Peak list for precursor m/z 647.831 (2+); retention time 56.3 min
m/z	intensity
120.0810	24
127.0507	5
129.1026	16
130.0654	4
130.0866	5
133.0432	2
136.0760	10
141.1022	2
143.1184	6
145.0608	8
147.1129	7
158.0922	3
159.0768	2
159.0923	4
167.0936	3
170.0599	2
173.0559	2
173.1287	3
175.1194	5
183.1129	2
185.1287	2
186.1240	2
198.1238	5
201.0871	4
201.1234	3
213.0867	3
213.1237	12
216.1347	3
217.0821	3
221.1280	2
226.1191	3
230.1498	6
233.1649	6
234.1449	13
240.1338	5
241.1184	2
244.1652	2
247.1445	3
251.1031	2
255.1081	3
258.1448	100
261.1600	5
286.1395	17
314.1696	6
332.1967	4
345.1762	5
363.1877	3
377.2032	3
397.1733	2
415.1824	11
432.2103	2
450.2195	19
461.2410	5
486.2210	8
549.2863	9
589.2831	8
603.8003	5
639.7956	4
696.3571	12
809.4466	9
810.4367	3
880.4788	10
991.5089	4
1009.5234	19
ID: D[Carbamidomethyl]IEALFVSESK
Reliability: tentative, 45%
Alternative assignments: [Carbamidomethyl]-DIEALFVSESK (tentative, 45%)
Neutral mass: 1293.647 Da
Fragment ions under the best match: 258.1448 is a2 | 120.0810 is immonium F | 450.2195 is y4 | 1009.5234 is y9 | 286.1395 is b2 | 129.1026 is y1-H2O | 234.1449 is y2 | 696.3571 is y6 | 415.1824 is b3 | 880.4788 is y8 | 809.4466 is y7 | 549.2863 is y5 | 145.0608 is a1 | 486.2210 is b4 | 147.1129 is y1 | 233.1649 is internal LF-CO | 314.1696 is internal IEA | 130.0866 is y1-NH3 | 345.1762 is y3-H2O | 261.1600 is internal LF | 461.2410 is internal EALF | 991.5089 is y9-H2O | 201.0871 is internal EA | 332.1967 is internal ALF | 363.1877 is y3 | 216.1347 is y2-H2O | 217.0821 is internal SE | 247.1445 is internal FV | 397.1733 is b3-H2O | 185.1287 is internal AL | 432.2103 is y4-H2O

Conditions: The sample was digested using trypsin. Peptides were fragmented with HCD and the spectra were recorded on Q Exactive HF.